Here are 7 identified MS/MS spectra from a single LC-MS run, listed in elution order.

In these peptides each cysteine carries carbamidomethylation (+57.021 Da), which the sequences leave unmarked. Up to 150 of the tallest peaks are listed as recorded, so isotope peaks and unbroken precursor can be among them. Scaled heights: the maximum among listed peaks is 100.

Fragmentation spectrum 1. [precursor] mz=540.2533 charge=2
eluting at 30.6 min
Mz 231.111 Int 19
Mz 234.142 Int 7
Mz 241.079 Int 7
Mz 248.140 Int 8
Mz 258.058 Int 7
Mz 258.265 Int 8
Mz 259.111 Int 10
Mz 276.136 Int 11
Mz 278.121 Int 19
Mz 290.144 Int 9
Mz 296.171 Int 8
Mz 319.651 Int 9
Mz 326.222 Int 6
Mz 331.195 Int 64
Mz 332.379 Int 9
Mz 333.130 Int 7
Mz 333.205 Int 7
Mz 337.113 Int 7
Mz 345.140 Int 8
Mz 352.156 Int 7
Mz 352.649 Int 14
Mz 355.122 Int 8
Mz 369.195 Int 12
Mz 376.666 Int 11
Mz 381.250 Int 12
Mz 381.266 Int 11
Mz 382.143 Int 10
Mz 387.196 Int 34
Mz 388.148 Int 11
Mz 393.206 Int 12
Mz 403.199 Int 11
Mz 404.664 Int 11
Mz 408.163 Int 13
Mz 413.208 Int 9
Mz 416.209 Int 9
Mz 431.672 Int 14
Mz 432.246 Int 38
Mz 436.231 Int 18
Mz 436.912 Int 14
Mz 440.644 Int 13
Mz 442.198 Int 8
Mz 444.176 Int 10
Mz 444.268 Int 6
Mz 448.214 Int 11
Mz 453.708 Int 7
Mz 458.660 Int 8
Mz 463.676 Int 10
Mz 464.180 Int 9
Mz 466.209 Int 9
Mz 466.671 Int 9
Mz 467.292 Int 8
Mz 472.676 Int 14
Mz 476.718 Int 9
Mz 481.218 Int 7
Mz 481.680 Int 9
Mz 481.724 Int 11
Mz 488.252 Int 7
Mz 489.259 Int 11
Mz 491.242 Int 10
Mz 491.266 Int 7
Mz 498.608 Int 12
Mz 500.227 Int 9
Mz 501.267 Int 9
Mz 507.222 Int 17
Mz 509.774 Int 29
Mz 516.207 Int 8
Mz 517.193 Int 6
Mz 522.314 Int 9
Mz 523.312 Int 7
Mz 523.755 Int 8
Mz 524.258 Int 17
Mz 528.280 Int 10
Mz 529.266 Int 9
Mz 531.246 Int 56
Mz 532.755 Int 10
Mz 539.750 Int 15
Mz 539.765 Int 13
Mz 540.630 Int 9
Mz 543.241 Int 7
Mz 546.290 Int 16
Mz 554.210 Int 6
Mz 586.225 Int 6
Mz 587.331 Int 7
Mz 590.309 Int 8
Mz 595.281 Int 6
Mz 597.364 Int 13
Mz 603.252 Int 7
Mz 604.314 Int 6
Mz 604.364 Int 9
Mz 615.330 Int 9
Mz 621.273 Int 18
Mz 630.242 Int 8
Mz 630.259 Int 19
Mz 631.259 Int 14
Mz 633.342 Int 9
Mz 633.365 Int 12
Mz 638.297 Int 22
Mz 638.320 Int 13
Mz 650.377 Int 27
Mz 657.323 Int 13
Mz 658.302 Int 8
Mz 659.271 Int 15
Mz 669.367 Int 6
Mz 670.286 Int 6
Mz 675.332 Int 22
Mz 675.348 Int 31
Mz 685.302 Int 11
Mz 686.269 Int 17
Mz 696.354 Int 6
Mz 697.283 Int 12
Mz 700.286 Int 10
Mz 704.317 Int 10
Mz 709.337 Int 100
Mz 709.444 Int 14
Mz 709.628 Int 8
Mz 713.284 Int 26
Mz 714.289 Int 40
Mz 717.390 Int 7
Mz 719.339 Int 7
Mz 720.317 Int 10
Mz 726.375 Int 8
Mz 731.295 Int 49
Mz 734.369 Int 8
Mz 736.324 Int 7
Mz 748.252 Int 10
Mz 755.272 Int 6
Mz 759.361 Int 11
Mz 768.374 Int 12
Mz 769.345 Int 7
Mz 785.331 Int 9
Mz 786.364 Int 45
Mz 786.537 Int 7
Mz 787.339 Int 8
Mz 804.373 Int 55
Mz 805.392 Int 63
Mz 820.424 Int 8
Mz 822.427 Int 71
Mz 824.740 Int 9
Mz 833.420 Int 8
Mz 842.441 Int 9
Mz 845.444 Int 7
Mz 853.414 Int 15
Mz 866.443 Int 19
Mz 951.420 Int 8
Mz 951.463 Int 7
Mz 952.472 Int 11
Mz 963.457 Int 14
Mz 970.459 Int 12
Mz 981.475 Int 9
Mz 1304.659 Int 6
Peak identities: 234.14 = y2 +SK; 331.20 = y3 +P; 432.25 = y4 +T; 546.29 = y5 +N; 675.33 = y6 +E; 804.37 = y7 +E; 276.14 = b2 +QF; 528.28 = y5-H2O; 529.27 = y5-NH3; 657.32 = y6-H2O; 658.30 = y6-NH3; 786.36 = y7-H2O; 787.34 = y7-NH3; 259.11 = b2-NH3; 388.15 = b3-NH3; 516.21 = b4-H2O; 517.19 = b4-NH3; 630.26 = b5-H2O; 731.30 = b6-H2O; 248.14 = a2; 531.25 = parent-H2O^2+; 345.14 = internal ENT; 631.26 = b5-H2O isotope
Shortlist: {"QFEENTPSK": 0.99}
Intensity explained: 24%

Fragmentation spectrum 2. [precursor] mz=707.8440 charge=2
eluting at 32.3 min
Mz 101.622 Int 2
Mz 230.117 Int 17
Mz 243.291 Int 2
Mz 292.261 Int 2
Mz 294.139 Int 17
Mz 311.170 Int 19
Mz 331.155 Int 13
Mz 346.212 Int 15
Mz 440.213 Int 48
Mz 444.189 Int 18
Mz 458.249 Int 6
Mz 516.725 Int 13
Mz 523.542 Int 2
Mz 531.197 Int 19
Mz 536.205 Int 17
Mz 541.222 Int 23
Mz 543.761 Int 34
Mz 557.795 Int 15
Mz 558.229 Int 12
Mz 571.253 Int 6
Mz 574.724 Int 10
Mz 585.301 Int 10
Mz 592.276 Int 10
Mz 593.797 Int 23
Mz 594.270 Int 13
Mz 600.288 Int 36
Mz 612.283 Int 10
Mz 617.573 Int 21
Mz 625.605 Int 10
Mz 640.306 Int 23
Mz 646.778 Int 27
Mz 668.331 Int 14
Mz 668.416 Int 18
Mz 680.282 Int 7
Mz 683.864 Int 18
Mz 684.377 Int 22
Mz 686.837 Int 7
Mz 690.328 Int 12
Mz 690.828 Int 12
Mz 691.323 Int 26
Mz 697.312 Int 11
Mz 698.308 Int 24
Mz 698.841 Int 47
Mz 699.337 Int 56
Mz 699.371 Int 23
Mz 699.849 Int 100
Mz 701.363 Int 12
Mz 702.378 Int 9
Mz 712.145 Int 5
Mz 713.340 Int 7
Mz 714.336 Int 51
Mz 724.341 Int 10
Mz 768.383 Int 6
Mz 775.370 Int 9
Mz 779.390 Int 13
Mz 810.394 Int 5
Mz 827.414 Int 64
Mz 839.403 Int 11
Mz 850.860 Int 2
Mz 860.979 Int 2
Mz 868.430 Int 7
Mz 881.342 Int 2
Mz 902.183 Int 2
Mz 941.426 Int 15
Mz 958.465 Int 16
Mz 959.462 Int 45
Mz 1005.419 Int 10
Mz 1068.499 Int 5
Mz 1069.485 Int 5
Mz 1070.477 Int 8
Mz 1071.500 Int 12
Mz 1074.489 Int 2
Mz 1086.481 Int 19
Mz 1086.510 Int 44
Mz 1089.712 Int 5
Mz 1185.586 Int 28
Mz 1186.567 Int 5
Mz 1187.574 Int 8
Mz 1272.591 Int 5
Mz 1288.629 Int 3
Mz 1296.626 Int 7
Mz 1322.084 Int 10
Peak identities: 600.29 = y5; 714.34 = y6 +N; 827.41 = y7 +L; 958.47 = y8 +M; 1086.51 = y9 +Q; 543.76 = y9^2+; 1185.59 = y10 +V; 230.12 = b2 +QT; 701.36 = b6; 697.31 = y6-NH3; 810.39 = y7-NH3; 941.43 = y8-NH3; 1068.50 = y9-H2O; 1069.49 = y9-NH3; 311.17 = b3-H2O; 440.21 = b4-NH3; 571.25 = b5-NH3; 1086.48 = b10-NH3; 612.28 = b11-NH3^2+; 698.84 = parent-H2O^2+; 699.34 = parent-NH3^2+
Shortlist: {"QTVQMLNNSSHR": 0.99}
Intensity explained: 40%

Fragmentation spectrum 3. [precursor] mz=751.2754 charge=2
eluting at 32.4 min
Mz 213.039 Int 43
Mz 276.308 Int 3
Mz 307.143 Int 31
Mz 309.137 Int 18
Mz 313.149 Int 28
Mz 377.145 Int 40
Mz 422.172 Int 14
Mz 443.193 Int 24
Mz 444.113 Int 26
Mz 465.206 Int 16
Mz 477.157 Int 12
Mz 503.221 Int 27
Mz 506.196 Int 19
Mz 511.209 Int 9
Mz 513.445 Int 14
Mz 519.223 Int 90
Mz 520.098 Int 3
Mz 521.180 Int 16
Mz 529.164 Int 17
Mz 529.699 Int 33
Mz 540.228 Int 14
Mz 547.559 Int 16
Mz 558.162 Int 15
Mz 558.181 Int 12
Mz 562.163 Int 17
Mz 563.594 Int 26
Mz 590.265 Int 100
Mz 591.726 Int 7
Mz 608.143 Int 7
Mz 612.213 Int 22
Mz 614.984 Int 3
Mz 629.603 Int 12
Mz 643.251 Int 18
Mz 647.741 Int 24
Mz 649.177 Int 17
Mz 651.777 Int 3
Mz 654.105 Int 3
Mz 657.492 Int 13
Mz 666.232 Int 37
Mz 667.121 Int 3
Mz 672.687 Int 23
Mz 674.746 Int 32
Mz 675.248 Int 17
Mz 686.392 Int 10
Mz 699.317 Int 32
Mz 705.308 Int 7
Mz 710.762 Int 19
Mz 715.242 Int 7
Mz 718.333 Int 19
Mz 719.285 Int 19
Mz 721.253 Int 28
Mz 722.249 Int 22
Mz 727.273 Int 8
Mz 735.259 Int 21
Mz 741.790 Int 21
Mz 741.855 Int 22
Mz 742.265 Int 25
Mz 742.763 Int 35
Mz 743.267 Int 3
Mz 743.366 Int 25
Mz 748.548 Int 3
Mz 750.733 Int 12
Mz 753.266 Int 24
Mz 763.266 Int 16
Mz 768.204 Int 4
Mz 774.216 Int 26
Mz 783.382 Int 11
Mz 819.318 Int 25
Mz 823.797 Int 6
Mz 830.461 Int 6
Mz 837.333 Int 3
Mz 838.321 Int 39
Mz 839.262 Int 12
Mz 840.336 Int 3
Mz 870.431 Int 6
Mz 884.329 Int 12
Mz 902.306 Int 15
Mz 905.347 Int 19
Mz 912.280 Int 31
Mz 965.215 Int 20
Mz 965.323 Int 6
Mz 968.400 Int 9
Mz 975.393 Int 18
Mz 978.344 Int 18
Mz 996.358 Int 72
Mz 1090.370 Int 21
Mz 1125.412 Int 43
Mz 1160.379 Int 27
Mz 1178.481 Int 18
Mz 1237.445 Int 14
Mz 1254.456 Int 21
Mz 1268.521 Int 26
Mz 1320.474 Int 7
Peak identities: 307.14 = y2 +CK; 422.17 = y3 +D; 519.22 = y4 +P; 590.27 = y5 +A; 996.36 = y8 +CMD; 1125.41 = y9 +E; 377.15 = b3 +M[Oxidation]TQ; 506.20 = b4 +E; 666.23 = b5 +C; 912.28 = b7 +MD; 819.32 = y7-NH3; 978.34 = y8-H2O; 313.15 = b3-CH4SO; 965.32 = b8-H2O; 742.27 = parent-H2O^2+; 742.76 = parent-NH3^2+; 743.27 = parent-NH3^2+ isotope
Shortlist: {"M[Oxidation]TQECMDAPDCK": 0.99}
Intensity explained: 34%

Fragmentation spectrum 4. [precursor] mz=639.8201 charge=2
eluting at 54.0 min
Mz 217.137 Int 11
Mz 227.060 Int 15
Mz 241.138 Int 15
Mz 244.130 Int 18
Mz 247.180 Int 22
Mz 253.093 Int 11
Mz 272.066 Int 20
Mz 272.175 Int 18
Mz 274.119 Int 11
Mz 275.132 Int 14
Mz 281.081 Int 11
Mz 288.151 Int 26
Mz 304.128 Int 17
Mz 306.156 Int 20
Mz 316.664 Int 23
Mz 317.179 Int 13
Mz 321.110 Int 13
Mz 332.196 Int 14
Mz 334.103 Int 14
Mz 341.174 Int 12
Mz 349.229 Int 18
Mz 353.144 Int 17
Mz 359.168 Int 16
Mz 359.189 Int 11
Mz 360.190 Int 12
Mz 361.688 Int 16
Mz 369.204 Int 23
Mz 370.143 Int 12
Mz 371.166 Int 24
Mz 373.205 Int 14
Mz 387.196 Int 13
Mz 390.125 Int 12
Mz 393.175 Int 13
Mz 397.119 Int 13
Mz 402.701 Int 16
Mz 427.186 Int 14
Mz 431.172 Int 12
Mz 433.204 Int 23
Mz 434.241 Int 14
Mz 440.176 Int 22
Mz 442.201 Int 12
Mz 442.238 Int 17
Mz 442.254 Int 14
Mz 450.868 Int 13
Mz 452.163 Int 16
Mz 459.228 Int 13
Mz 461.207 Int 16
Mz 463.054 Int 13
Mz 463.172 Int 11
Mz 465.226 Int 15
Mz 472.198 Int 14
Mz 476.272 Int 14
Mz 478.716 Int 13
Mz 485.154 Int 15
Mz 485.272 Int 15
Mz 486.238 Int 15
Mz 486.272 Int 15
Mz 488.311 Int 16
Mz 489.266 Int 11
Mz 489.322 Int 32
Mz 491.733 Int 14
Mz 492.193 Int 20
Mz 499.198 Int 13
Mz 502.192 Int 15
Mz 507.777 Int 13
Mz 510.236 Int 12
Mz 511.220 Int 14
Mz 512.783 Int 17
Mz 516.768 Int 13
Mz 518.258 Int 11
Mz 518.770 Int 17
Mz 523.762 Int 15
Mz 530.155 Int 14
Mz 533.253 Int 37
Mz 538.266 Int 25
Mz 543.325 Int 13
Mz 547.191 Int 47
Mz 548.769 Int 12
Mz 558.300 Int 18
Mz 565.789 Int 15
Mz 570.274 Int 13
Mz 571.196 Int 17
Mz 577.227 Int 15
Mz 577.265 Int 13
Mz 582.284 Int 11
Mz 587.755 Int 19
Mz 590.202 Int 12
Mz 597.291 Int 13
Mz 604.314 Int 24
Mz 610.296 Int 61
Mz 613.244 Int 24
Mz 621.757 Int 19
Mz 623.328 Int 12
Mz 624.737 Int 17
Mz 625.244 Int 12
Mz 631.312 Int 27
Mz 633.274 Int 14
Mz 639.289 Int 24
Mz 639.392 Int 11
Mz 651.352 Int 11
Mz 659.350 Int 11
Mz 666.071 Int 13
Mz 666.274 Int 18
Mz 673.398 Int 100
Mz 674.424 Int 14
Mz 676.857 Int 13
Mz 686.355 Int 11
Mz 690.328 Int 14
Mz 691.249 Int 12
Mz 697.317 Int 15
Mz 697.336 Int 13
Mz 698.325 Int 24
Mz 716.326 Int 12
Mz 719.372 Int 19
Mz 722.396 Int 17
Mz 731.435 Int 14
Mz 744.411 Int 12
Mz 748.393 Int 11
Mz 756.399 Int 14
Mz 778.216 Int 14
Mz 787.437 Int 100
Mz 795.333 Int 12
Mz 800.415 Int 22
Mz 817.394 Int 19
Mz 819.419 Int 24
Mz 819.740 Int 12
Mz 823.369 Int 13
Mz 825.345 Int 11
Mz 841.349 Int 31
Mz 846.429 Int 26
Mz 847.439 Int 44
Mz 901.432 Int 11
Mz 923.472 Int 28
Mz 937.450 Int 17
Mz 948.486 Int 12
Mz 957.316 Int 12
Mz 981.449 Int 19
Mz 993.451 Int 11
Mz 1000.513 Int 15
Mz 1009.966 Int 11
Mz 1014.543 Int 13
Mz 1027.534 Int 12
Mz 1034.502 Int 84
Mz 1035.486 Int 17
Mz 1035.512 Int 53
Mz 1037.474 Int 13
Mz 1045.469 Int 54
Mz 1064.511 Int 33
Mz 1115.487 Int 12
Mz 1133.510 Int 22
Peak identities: 488.31 = y4; 673.40 = y6 +NA; 787.44 = y7 +N; 1034.50 = y9 +SC; 492.19 = b4; 465.23 = y8-H2O^2+; 565.79 = y10-NH3^2+; 217.14 = a2; 1035.51 = y9 isotope
Shortlist: {"MLSCNNASLIR": 0.90}
Intensity explained: 15%

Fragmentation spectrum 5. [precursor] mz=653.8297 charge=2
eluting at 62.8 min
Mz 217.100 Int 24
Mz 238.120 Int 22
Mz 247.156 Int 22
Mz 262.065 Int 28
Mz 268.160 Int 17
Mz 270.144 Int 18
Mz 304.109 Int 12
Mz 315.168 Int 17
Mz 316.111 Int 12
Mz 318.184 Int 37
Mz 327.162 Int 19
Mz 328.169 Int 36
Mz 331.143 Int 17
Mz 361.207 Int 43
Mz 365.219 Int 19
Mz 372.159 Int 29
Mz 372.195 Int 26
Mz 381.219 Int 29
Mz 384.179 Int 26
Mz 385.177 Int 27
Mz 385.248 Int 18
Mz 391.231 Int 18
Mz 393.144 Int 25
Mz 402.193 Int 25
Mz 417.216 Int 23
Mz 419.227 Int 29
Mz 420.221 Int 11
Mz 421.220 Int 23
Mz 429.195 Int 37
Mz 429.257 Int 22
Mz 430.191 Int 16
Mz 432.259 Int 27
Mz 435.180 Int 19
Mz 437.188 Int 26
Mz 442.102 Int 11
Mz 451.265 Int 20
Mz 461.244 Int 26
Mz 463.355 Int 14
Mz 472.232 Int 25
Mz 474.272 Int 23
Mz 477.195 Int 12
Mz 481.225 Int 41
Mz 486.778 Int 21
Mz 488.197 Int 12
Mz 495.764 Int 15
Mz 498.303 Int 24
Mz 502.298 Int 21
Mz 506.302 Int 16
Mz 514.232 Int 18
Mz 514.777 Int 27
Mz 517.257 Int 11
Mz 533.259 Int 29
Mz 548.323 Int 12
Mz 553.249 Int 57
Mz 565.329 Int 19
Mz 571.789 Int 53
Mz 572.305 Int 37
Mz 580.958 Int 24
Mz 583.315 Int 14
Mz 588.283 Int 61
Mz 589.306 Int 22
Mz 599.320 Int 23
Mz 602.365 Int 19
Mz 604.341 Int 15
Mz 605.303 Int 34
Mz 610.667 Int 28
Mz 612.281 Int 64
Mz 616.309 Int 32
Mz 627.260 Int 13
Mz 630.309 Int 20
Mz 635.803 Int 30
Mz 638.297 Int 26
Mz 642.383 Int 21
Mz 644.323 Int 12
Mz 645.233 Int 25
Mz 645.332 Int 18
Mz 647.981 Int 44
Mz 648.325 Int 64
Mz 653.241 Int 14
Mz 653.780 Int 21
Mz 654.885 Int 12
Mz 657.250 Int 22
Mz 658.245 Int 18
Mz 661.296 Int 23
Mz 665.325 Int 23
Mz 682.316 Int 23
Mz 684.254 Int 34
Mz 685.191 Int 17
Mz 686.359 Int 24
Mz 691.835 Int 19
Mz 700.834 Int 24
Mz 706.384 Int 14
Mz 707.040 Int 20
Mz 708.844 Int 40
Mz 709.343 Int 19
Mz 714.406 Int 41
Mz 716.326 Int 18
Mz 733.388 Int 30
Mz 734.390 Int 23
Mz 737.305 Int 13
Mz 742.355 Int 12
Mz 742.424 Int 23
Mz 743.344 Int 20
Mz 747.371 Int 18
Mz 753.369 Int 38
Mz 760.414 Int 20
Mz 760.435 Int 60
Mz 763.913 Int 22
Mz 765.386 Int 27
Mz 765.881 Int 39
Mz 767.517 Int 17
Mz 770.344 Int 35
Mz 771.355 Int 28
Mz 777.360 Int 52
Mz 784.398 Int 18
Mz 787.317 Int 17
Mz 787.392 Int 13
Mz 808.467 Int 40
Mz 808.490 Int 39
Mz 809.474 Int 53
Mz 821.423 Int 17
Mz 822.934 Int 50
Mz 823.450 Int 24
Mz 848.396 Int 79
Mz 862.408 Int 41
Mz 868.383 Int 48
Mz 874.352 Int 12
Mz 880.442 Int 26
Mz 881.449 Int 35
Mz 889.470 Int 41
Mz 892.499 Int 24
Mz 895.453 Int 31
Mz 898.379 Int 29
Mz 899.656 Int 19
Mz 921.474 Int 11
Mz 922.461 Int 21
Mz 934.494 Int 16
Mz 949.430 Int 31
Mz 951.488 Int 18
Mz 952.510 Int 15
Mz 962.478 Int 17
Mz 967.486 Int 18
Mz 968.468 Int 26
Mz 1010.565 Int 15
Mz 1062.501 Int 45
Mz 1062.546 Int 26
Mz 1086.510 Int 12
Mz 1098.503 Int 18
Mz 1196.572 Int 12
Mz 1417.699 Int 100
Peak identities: 361.21 = y3 +DVK; 777.36 = y7; 848.40 = y8 +A; 630.31 = y6-H2O; 588.28 = y11-H2O^2+; 328.17 = b3-H2O; 318.18 = a3
Shortlist: {"LMTLAEASEDVK": 0.90}
Intensity explained: 8%

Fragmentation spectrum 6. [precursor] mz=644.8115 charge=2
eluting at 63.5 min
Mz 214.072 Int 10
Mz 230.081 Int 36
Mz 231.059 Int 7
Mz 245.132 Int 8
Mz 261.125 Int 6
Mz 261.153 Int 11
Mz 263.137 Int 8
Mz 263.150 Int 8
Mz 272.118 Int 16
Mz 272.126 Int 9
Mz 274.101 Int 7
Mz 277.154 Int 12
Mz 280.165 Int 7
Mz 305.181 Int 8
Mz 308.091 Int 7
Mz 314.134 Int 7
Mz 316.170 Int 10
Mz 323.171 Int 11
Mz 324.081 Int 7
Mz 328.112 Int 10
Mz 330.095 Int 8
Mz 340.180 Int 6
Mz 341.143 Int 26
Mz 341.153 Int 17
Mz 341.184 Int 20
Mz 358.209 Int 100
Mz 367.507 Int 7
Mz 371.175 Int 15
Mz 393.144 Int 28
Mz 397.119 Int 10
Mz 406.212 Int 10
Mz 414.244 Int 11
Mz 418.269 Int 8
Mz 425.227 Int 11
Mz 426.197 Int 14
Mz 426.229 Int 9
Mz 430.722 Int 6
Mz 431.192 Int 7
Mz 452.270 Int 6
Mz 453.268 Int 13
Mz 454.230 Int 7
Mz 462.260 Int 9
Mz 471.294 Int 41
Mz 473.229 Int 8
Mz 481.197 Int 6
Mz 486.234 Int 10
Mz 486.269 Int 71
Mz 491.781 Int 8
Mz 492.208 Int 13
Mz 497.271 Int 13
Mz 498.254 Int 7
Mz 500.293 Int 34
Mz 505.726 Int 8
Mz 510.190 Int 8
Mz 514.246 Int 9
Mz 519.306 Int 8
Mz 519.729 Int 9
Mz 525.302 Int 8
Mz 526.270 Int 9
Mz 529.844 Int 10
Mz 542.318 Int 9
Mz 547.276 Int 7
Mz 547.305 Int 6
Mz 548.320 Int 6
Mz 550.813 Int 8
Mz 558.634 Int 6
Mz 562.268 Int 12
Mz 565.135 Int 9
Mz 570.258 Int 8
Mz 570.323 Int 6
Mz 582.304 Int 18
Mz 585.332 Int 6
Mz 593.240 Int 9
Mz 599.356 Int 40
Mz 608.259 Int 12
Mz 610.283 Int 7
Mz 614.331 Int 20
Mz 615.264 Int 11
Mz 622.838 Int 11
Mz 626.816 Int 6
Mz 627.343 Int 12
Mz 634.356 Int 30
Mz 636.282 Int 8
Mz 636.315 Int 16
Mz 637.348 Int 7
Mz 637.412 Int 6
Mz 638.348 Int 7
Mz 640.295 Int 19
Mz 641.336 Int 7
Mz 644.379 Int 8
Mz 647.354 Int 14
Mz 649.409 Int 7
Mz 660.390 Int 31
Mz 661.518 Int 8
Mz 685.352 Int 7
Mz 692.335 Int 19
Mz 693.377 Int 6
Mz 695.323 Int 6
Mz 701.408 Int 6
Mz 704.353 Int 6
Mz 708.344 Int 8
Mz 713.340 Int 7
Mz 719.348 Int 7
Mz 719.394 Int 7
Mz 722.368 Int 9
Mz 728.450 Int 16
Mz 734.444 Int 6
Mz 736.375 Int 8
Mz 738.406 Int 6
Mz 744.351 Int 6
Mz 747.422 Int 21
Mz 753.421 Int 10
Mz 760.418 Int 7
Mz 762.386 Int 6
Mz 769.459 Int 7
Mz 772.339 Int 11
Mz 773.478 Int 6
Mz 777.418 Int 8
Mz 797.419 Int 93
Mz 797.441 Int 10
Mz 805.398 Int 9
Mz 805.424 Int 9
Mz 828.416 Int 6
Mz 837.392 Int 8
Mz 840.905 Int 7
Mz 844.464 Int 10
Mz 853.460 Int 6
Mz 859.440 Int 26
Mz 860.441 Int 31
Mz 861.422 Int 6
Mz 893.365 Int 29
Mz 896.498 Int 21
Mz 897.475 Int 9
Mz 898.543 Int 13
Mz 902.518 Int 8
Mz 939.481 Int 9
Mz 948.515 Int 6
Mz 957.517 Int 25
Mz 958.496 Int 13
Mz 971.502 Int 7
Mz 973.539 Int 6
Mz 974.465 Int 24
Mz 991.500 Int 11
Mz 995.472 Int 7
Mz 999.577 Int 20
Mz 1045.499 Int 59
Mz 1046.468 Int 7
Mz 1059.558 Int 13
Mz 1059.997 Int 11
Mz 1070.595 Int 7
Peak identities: 261.15 = y2 +NK; 358.21 = y3 +P; 471.29 = y4 +L; 634.36 = y5 +Y; 797.42 = y6 +Y; 896.50 = y7 +V; 1059.56 = y8 +Y; 230.08 = b2 +DN; 393.14 = b3 +Y; 492.21 = b4 +V; 341.18 = y3-NH3
Shortlist: {"DNYVYYLPNK": 0.99}
Intensity explained: 21%

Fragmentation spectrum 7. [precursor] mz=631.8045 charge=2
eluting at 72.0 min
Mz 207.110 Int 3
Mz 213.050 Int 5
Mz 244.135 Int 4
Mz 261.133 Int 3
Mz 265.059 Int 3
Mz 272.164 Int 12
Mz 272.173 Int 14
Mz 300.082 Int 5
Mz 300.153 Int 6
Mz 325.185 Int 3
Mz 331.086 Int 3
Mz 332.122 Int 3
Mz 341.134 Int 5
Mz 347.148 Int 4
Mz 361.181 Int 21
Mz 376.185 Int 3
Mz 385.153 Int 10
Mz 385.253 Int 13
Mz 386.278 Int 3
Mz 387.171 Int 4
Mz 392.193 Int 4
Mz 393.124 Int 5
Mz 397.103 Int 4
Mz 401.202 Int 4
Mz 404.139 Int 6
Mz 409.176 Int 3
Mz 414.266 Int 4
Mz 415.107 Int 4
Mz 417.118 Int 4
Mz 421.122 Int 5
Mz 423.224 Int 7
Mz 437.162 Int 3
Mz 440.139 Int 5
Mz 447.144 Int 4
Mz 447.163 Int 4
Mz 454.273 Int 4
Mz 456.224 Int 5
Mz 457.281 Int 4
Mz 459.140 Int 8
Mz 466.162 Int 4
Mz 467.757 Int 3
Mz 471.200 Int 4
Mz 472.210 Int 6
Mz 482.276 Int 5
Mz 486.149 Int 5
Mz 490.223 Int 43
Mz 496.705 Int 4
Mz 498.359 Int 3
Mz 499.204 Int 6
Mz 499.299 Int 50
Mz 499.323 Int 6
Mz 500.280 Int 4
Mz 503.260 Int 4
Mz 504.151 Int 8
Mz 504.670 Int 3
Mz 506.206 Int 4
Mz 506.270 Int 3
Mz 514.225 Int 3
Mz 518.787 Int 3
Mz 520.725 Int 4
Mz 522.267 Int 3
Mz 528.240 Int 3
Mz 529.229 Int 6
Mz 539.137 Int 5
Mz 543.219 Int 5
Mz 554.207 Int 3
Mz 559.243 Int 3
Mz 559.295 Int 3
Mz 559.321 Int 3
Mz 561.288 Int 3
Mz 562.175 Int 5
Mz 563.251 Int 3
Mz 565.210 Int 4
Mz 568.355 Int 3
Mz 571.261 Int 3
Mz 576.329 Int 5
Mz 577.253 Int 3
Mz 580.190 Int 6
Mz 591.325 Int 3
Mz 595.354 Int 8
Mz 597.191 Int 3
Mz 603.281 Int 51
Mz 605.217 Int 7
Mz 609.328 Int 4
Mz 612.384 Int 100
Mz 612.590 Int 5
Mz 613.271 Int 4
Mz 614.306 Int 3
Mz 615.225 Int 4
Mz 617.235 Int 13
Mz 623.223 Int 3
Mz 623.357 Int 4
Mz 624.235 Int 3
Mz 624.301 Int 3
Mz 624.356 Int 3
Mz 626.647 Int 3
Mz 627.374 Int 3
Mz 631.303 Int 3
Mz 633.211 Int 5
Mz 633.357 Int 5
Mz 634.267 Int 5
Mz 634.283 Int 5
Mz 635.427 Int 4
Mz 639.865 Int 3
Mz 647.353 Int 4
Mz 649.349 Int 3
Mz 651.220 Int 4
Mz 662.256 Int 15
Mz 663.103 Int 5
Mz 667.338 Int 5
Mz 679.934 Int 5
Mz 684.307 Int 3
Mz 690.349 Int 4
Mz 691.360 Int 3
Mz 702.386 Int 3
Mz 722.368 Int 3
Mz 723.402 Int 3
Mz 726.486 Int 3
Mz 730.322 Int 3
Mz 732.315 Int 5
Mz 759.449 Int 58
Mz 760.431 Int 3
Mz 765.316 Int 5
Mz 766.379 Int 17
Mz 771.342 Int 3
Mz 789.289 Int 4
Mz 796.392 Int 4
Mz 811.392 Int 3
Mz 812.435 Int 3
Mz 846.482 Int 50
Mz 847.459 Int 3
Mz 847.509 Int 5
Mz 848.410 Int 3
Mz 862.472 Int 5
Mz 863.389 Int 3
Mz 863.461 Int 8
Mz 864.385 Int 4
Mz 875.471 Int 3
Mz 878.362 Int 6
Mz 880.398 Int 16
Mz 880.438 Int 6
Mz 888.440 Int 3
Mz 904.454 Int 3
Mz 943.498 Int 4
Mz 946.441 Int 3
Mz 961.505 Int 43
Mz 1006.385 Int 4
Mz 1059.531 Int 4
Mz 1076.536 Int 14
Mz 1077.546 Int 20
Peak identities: 272.17 = y2 +PR; 385.25 = y3 +L; 499.30 = y4 +N; 612.38 = y5 +L; 759.45 = y6 +F; 846.48 = y7 +S; 961.51 = y8 +D; 1076.54 = y9 +D; 417.12 = b4; 504.15 = b5 +S; 651.22 = b6 +F; 878.36 = b8 +LN; 482.28 = y4-NH3; 595.35 = y5-NH3; 943.50 = y8-H2O; 1059.53 = y9-NH3; 486.15 = b5-H2O; 325.19 = internal NLP
Shortlist: {"ADDDSFLNLPR": 0.99}
Intensity explained: 36%

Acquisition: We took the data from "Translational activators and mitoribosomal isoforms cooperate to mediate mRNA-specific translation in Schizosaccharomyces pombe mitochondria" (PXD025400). The sample derives from Schizosaccharomyces pombe 927. Sample conditions: material: mitochondria; extract: anti-cMyc immunoprecipitate. The proteins were cleaved with trypsin. Tandem mass spectra were obtained on timsTOF Pro.